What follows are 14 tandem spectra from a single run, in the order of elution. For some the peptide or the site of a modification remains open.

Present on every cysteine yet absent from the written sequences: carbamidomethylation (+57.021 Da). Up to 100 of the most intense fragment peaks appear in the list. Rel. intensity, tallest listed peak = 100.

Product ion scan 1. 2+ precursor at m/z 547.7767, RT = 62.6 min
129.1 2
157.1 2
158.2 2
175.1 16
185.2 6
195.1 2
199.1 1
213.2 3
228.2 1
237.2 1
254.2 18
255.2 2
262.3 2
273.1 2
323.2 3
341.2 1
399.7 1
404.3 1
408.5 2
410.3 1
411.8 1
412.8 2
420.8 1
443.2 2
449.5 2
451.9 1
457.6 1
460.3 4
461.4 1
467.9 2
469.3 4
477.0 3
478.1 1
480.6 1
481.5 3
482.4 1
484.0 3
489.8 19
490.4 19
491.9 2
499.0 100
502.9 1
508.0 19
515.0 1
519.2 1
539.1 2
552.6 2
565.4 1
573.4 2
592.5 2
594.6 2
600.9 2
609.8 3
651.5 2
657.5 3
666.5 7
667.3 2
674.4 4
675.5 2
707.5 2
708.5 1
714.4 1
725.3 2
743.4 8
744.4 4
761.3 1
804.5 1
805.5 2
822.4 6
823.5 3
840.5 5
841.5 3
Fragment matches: none
Top candidate: unassigned
Observed mass: 1093.539 Da

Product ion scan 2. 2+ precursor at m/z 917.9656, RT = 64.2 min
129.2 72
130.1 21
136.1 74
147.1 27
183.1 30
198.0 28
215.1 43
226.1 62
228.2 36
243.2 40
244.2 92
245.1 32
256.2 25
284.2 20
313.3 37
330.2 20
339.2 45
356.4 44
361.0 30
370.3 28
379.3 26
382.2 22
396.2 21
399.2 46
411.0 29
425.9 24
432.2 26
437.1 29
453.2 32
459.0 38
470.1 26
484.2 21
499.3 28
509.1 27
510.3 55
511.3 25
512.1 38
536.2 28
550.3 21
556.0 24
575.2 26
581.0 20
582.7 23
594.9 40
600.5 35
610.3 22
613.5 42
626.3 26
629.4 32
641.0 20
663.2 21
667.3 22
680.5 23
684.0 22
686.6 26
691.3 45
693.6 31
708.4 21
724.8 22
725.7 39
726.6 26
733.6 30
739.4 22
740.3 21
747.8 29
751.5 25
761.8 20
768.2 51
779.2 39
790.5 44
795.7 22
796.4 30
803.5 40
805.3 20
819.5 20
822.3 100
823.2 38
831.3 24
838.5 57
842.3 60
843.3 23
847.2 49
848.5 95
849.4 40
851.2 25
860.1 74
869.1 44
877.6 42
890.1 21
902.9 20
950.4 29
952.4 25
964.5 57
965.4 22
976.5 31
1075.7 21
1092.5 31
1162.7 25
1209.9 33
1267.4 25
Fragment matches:
mz,ion
147.1,y1
244.2,y2
411.0,y3
512.1,y4
739.4,y6
964.5,y8
1092.5,y9
228.2,b2
356.4,b3
470.1,b4
1209.9,b11
129.2,y1-H2O
226.1,y2-H2O
313.3,y3-H3PO4
339.2,b3-NH3
453.2,b4-NH3
950.4,b9-H2O
626.3,y5 or b6-H2O
869.1,precursor-H3PO4²⁺
965.4,y8+i
Top candidate: LNQNSSVKPQINTS[Phospho]PK (prob. 0.95)
Matched intensity: 24% | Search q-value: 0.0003 | Protein's organism: Saccharomyces cerevisiae | Observed mass: 1833.917 Da

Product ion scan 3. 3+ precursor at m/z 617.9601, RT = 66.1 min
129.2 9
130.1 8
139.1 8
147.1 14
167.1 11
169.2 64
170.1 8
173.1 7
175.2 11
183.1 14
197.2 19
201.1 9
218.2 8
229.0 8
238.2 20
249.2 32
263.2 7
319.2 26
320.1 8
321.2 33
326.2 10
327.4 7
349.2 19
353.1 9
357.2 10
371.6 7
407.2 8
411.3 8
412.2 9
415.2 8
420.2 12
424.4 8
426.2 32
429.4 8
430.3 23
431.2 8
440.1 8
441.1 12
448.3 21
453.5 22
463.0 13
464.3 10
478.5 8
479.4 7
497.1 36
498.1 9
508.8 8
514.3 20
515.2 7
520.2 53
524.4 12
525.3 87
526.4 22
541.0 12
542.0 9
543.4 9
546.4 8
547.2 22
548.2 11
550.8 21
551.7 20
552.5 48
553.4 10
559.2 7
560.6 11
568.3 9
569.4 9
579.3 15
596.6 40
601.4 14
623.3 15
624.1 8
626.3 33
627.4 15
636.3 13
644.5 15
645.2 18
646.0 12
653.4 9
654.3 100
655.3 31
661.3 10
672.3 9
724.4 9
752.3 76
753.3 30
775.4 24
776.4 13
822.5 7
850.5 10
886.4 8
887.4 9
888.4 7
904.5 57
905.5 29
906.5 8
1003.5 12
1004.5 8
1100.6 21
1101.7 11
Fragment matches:
mz,ion
147.1,y1
218.2,y2
319.2,y3
448.3,y4
661.3,y6
775.4,y7
904.5,y8
1003.5,y9
1100.6,y10
550.8,y10²⁺
357.2,b3
623.3,b5
752.3,b6
596.6,b10²⁺
653.4,b11²⁺
201.1,y2-NH3
886.4,y8-H2O
525.3,b5-H3PO4
263.2,b5-H3PO4²⁺
850.5,b8-H3PO4
129.2,a1 or y1-H2O
426.2,b4-H3PO4 or b8-H3PO4²⁺
547.2,y5 or b10-H3PO4²⁺
526.4,b5-H3PO4+i
624.1,b5+i
753.3,b6+i
776.4,y7+i
905.5,y8+i
1004.5,y9+i
1101.7,y10+i
Top candidate: RAES[Phospho]VEPVENNVETAK (prob. 0.99)
Matched intensity: 38% | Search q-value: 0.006 | Protein's organism: Saccharomyces cerevisiae | Observed mass: 1850.858 Da

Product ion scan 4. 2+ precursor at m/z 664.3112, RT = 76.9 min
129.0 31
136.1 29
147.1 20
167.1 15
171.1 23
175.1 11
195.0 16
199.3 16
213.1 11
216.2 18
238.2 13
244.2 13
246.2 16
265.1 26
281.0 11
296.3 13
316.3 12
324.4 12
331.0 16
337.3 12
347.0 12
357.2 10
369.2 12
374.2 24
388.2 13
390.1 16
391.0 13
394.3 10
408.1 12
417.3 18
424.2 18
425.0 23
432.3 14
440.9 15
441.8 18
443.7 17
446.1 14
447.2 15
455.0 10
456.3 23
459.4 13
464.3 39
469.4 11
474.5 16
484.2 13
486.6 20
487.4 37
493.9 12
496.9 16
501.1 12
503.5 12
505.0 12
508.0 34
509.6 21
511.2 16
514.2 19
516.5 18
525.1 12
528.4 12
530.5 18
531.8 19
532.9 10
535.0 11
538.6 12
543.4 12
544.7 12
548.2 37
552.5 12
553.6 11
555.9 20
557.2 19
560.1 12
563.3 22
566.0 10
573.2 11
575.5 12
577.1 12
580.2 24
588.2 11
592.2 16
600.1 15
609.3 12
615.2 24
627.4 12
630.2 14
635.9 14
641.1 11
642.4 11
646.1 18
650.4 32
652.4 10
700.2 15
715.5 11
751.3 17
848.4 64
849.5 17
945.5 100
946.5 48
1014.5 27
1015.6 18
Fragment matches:
mz,ion
175.1,y1
246.2,y2
374.2,y3
487.4,y4
650.4,y5
751.3,y6
848.4,y7
216.2,b2
577.1,b5
1014.5,y9-H3PO4
508.0,y9-H3PO4²⁺
296.3,b3-NH3
580.2,b6-H3PO4
136.1,Imm-Y
849.5,y7+i
Top candidate: TNPS[Phospho]PTYIQAR (prob. 0.98)
Matched intensity: 21% | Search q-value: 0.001 | Protein's organism: Saccharomyces cerevisiae | Observed mass: 1326.608 Da

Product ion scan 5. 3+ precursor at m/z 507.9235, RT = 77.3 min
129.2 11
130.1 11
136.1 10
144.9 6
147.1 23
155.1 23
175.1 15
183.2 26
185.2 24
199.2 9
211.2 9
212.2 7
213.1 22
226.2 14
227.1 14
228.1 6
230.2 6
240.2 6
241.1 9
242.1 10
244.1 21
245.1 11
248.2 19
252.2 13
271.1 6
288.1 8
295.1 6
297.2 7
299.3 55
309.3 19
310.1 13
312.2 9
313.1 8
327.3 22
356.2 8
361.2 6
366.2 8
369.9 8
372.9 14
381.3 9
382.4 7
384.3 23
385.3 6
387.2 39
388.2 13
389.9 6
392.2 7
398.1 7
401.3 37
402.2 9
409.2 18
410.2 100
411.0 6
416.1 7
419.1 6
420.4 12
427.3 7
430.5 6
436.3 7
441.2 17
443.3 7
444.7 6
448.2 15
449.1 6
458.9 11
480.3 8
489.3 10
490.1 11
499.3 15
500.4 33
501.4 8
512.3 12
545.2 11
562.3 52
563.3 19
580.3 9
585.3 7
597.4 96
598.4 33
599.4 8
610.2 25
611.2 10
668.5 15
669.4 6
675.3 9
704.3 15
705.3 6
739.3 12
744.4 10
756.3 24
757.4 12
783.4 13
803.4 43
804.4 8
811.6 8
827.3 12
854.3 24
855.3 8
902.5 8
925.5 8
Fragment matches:
mz,ion
175.1,y1
288.1,y2
387.2,y3
500.4,y4
597.4,y5
299.3,y5²⁺
783.4,y7
392.2,y7²⁺
244.1,b2
610.2,b5
739.3,b6
854.3,b7
271.1,y2-NH3
580.3,y5-NH3
756.3,b7-H3PO4
827.3,b8-H3PO4
388.2,y3+i
501.4,y4+i
598.4,y5+i
611.2,b5+i
757.4,b7-H3PO4+i
855.3,b7+i
Top candidate: RSS[Phospho]AQEDAPIVIR (prob. 0.85) or RS[Phospho]SAQEDAPIVIR (prob. 0.10)
Same sequence; the site is what is uncertain.
Matched intensity: 32% | Protein's organism: Saccharomyces cerevisiae | Observed mass: 1520.749 Da

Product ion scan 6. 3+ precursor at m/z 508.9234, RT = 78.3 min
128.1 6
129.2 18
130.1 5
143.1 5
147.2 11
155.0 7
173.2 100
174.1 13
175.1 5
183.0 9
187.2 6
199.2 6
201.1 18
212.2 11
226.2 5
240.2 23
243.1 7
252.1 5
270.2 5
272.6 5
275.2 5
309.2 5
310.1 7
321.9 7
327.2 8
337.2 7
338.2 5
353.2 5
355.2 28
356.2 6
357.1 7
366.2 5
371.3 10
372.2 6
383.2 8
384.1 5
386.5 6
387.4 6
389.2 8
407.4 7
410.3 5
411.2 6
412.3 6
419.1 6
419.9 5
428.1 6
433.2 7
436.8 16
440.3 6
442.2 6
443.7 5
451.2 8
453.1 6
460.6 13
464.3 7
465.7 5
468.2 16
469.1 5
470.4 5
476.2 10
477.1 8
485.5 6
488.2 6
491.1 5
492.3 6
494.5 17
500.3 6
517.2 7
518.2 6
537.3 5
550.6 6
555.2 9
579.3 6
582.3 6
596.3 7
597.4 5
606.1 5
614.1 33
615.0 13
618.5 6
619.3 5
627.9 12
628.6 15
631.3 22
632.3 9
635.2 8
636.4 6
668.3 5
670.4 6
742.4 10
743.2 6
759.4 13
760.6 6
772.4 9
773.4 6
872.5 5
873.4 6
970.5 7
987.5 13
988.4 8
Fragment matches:
mz,ion
147.2,y1
275.2,y2
389.2,y3
631.3,y5
759.4,y6
872.5,y7
436.8,y7²⁺
987.5,y8
494.5,y8²⁺
579.3,y10²⁺
201.1,b2
500.3,y4-NH3
742.4,y6-NH3
614.1,y11-H3PO4²⁺
183.0,b2-H2O
270.2,b3-H3PO4
440.3,b5-H3PO4
173.2,a2
476.2,precursor-H3PO4³⁺
632.3,y5+i
988.4,y8+i
Top candidate: SLS[Phospho]GLDLQNQNKK (prob. 0.85) or S[Phospho]LSGLDLQNQNKK (prob. 0.10)
Same sequence; the site is what is uncertain.
Matched intensity: 36% | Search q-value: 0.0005 | Protein's organism: Saccharomyces cerevisiae | Observed mass: 1523.748 Da

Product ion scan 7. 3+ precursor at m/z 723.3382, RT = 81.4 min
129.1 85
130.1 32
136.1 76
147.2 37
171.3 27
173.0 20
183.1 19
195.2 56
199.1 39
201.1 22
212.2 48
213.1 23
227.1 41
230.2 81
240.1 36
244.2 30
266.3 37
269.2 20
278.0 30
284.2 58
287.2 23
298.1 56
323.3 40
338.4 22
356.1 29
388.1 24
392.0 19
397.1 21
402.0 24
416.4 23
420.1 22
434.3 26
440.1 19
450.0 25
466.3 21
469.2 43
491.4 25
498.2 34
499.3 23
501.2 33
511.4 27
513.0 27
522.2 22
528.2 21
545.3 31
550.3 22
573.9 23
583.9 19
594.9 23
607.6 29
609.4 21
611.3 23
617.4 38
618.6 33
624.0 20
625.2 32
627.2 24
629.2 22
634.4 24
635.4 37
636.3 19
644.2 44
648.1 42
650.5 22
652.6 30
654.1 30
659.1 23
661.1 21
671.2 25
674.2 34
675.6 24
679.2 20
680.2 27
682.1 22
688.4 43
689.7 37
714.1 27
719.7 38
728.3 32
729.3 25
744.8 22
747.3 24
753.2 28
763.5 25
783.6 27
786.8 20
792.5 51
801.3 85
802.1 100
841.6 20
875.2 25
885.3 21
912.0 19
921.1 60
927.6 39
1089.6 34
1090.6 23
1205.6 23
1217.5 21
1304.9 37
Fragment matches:
mz,ion
147.2,y1
284.2,y2
397.1,y3
498.2,y4
635.4,y5
763.5,y6
1089.6,y8
545.3,y8²⁺
1217.5,y9
609.4,y9²⁺
688.4,y11²⁺
753.2,y12²⁺
801.3,y13²⁺
689.7,y17³⁺
230.2,b2
287.2,b3
129.1,y1-H2O
266.3,y2-H2O
921.1,y16-H3PO4²⁺
212.2,b2-H2O
269.2,b3-H2O
356.1,b4-H3PO4
469.2,b5-H3PO4
491.4,b10-H3PO4²⁺
786.8,b14-H3PO4²⁺
136.1,Imm-Y
636.3,y5+i
1090.6,y8+i
Top candidate: TQGS[Phospho]LPEASQYYQHTLHK (prob. 0.98)
Matched intensity: 35% | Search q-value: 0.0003 | Protein's organism: Saccharomyces cerevisiae | Observed mass: 2166.993 Da

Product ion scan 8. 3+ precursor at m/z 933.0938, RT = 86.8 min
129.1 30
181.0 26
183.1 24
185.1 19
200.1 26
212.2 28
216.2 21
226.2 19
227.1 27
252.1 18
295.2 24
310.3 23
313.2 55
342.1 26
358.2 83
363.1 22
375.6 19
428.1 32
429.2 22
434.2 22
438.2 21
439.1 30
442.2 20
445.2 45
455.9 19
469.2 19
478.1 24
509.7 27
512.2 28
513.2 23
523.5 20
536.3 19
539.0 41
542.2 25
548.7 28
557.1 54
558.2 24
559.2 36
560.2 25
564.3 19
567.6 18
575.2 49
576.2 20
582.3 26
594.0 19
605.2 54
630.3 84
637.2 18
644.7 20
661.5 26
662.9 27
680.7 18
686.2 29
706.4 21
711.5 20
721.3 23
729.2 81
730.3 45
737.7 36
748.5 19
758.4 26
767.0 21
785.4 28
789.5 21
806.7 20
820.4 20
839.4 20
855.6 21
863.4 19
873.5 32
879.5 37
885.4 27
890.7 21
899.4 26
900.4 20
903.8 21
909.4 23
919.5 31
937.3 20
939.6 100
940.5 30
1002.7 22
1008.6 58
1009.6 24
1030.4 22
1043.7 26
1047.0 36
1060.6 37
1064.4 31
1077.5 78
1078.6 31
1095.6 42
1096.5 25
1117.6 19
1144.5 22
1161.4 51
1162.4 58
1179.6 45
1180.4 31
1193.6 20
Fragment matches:
mz,ion
358.2,y3
445.2,y4
559.2,y5
630.3,y6
729.2,y7
939.6,y9
1193.6,y11
575.2,b5
469.2,b9²⁺
1179.6,b12
129.1,y1-H2O
542.2,y5-NH3
1008.6,y10-H3PO4
1095.6,y11-H3PO4
342.1,b3-H2O
1162.4,y23²⁺ or b12-NH3
576.2,b5+i
730.3,y7+i
940.5,y9+i
1009.6,y10-H3PO4+i
1096.5,y11-H3PO4+i
1180.4,b12+i
Top candidate: EDDNTPAGHAGNPTNISS[Phospho]PIVANSPNK (prob. 0.85) or EDDNTPAGHAGNPTNIS[Phospho]SPIVANSPNK (prob. 0.15)
Same sequence; the site is what is uncertain.
Matched intensity: 32% | Protein's organism: Saccharomyces cerevisiae | Observed mass: 2796.260 Da

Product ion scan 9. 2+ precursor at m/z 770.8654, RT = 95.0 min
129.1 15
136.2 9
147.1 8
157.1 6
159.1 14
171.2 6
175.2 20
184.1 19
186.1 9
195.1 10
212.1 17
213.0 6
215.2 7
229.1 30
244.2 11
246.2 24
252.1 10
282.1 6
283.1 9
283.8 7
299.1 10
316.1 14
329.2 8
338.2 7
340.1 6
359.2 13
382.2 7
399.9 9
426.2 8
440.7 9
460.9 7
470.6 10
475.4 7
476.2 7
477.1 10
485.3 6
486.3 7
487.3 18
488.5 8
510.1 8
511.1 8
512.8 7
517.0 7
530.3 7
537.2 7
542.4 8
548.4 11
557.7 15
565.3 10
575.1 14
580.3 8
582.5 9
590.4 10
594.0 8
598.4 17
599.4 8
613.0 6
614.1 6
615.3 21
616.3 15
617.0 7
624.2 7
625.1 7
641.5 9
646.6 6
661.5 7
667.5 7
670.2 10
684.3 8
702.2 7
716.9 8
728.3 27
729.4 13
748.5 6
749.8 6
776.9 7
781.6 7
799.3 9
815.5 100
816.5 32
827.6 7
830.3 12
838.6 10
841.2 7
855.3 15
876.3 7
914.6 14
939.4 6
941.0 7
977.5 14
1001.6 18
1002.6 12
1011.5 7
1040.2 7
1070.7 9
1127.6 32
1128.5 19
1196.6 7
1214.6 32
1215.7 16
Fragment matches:
mz,ion
175.2,y1
246.2,y2
359.2,y3
487.3,y4
615.3,y5
728.3,y6
815.5,y7
914.6,y8
1001.6,y9
229.1,b2
316.1,b3
157.1,y1-H2O
598.4,y5-NH3
1127.6,y11-H3PO4
1214.6,y12-H3PO4
212.1,b2-NH3
299.1,b3-NH3
599.4,y5-NH3+i
729.4,y6+i
816.5,y7+i
1002.6,y9+i
1128.5,y11-H3PO4+i
1215.7,y12-H3PO4+i
Top candidate: NNSGS[Phospho]SVSLQQLAR (prob. 0.90) or NNSGSS[Phospho]VSLQQLAR (prob. 0.10)
Same sequence; the site is what is uncertain.
Matched intensity: 44% | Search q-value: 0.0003 | Protein's organism: Saccharomyces cerevisiae | Observed mass: 1539.716 Da

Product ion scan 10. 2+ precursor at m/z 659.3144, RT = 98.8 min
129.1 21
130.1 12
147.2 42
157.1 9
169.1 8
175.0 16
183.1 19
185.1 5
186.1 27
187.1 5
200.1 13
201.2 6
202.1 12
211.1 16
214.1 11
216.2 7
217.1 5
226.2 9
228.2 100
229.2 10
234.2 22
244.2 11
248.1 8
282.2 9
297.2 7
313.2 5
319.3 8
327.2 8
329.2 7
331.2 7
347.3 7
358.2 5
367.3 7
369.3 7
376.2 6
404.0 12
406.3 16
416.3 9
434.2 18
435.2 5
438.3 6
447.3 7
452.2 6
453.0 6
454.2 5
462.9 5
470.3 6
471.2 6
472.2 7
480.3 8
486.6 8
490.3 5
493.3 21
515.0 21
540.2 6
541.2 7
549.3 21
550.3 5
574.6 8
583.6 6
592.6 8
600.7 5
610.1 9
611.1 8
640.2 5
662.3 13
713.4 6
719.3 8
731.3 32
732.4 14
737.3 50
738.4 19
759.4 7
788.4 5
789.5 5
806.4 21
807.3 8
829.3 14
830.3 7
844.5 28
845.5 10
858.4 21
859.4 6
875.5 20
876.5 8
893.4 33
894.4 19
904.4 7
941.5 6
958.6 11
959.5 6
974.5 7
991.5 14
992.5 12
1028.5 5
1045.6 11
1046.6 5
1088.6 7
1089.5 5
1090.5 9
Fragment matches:
mz,ion
147.2,y1
248.1,y2
319.3,y3
406.3,y4
493.3,y5
737.3,y7
369.3,y7²⁺
904.4,y8
991.5,y9
1090.5,y10
228.2,b2
327.2,b3
129.1,y1-H2O
806.4,y8-H3PO4
404.0,y8-H3PO4²⁺
893.4,y9-H3PO4
974.5,y9-NH3
211.1,b2-NH3
200.1,a2
738.4,y7+i
Top candidate: INVSS[Phospho]PFSSATK (prob. 0.98)
Matched intensity: 36% | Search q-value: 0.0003 | Protein's organism: Saccharomyces cerevisiae | Observed mass: 1316.614 Da

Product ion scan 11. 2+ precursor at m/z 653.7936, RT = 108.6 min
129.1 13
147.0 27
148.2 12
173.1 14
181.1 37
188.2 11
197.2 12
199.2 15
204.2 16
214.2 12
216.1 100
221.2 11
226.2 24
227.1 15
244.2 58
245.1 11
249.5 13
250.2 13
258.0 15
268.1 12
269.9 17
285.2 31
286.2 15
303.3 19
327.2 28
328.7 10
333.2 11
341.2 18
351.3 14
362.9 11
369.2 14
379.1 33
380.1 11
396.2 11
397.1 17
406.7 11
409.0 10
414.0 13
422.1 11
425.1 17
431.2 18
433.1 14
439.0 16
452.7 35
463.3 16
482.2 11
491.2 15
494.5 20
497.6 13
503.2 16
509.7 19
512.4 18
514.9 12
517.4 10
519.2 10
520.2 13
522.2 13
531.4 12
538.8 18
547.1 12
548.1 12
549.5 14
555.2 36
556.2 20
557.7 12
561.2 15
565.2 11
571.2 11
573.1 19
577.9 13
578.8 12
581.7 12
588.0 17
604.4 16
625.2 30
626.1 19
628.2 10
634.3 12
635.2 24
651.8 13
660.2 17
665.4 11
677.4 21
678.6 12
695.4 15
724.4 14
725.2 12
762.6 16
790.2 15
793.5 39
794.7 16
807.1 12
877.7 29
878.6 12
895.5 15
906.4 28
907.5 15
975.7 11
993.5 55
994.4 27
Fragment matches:
mz,ion
147.0,y1
244.2,y2
425.1,y3
512.4,y4
625.2,y5
724.4,y6
216.1,b2
303.3,b3
129.1,y1-H2O
327.2,y3-H3PO4
793.5,y7-H3PO4
906.4,y8-H3PO4
993.5,y9-H3PO4
285.2,b3-H2O
565.2,b5-H2O
188.2,a2
907.5,y8-H3PO4+i
994.4,y9-H3PO4+i
Top candidate: SQSLS[Phospho]VLST[Phospho]PK (prob. 0.90) or SQSLS[Phospho]VLS[Phospho]TPK (prob. 0.05)
Same sequence; the site is what is uncertain.
Matched intensity: 30% | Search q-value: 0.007 | Protein's organism: Saccharomyces cerevisiae | Observed mass: 1305.573 Da

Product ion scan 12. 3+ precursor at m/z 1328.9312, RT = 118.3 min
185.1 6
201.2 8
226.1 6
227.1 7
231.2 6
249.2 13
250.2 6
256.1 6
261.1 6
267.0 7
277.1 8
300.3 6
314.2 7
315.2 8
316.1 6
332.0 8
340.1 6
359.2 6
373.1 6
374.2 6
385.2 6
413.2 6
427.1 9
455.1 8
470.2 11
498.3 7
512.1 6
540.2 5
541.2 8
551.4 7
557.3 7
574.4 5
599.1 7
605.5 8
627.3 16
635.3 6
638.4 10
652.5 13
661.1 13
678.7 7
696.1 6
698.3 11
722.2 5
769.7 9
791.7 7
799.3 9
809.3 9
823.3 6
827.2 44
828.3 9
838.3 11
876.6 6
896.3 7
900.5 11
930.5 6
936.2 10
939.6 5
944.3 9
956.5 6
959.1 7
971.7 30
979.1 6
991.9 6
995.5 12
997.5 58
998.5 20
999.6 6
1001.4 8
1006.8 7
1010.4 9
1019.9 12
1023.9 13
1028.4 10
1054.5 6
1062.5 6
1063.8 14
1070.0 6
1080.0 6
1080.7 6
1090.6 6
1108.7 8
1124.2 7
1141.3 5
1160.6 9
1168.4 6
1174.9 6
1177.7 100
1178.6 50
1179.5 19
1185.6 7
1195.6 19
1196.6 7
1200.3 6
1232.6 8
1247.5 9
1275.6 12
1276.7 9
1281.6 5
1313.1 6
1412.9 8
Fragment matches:
mz,ion
551.4,y4
652.5,y5
799.3,y6
900.5,y7
997.5,y8
1275.6,y10
638.4,y10²⁺
1080.0,y19²⁺
498.3,b4
627.3,b5
698.3,b6
827.2,b7
1281.6,b11
971.7,b17²⁺
1028.4,b18²⁺
1063.8,b19²⁺
635.3,y5-NH3
1160.6,y9-H2O
1177.7,y10-H3PO4
470.2,a4
1010.4,a9
809.3,b7-H2O or y14²⁺
828.3,b7+i
998.5,y8+i
Top candidate: SSWHEAEPNKDEEEGTDLAIEDGAVPT[Phospho]PTFTTFQR (prob. 0.95)
Matched intensity: 42% | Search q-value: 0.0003 | Protein's organism: Saccharomyces cerevisiae | Observed mass: 3983.772 Da

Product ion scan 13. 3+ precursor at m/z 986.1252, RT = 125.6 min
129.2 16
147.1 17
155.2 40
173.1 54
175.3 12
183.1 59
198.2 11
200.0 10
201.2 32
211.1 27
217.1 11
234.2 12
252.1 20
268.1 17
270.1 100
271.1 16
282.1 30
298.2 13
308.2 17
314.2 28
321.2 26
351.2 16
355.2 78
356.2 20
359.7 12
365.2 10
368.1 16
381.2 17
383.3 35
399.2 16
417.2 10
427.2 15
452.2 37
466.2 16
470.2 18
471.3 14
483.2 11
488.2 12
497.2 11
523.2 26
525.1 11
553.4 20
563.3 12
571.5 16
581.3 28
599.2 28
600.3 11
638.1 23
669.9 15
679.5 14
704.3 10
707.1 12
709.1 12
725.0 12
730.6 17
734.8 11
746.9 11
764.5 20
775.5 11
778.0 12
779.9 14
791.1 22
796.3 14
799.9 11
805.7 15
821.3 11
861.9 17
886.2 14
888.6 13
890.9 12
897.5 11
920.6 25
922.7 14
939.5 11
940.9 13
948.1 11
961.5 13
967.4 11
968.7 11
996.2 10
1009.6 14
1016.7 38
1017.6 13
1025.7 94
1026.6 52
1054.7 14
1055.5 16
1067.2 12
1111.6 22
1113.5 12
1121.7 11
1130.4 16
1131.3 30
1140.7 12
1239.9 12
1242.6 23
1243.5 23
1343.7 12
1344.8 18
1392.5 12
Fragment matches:
mz,ion
147.1,y1
234.2,y2
321.2,y3
452.2,y4
523.2,y5
967.4,y9
1054.7,y10
1111.6,y11
1242.6,y12
1343.7,y13
920.6,y18²⁺
1025.7,y20²⁺
201.2,b2
368.1,b3
129.2,y1-H2O
1016.7,y20-H2O²⁺
183.1,b2-H2O
270.1,b3-H3PO4
383.3,b4-H3PO4
470.2,b5-H3PO4
599.2,b6-H3PO4
173.1,a2
600.3,b6-H3PO4+i
1243.5,y12+i
Top candidate: SLS[Phospho]ISEPIPIASNSHTMGSLTDDAMSSK (prob. 0.70) or SLSISEPIPIASNS[Phospho]HTMGSLTDDAMSSK (prob. 0.10) or S[Phospho]LSISEPIPIASNSHTMGSLTDDAMSSK (prob. 0.10) or SLSIS[Phospho]EPIPIASNSHTMGSLTDDAMSSK (prob. 0.05)
Same sequence; the site is what is uncertain.
Protein's organism: Saccharomyces cerevisiae | Observed mass: 2955.354 Da

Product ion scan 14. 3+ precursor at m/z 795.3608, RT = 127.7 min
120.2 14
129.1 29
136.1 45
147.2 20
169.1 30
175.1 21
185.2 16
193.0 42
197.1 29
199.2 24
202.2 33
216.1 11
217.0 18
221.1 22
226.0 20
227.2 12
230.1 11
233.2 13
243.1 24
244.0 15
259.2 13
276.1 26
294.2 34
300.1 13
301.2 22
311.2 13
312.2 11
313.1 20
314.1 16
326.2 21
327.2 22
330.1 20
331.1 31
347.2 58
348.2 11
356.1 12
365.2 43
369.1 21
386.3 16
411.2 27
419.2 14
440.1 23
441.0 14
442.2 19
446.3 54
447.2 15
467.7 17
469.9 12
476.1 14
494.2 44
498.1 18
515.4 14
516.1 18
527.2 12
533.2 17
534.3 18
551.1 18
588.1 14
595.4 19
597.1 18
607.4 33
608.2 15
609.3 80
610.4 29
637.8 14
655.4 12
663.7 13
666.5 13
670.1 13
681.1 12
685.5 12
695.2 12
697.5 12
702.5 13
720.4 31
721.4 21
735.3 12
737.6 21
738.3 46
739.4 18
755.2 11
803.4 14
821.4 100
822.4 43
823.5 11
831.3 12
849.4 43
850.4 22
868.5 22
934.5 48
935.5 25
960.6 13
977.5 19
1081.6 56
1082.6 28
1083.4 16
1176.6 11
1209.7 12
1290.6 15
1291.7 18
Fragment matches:
mz,ion
175.1,y1
276.1,y2
347.2,y3
446.3,y4
609.3,y5
738.3,y6
221.1,b2
551.1,b5
259.2,y2-NH3
821.4,y7-H3PO4
934.5,y8-H3PO4
1081.6,y9-H3PO4
419.2,b4-H2O
533.2,b5-H2O
193.0,a2
136.1,Imm-Y
447.2,y4+i
610.4,y5+i
739.4,y6+i
822.4,y7-H3PO4+i
935.5,y8-H3PO4+i
Top candidate: GYSENPVENSQFLT[Phospho]EYVATR (prob. 0.98)
Matched intensity: 35% | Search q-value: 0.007 | Protein's organism: Saccharomyces cerevisiae | Observed mass: 2383.061 Da

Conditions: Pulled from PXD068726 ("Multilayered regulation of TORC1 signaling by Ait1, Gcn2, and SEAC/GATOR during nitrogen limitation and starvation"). Organism: Saccharomyces cerevisiae. Digest: trypsin. Instrument of acquisition: Orbitrap Fusion Lumos. Fragments were measured at unit resolution, so match them within 0.5 m/z.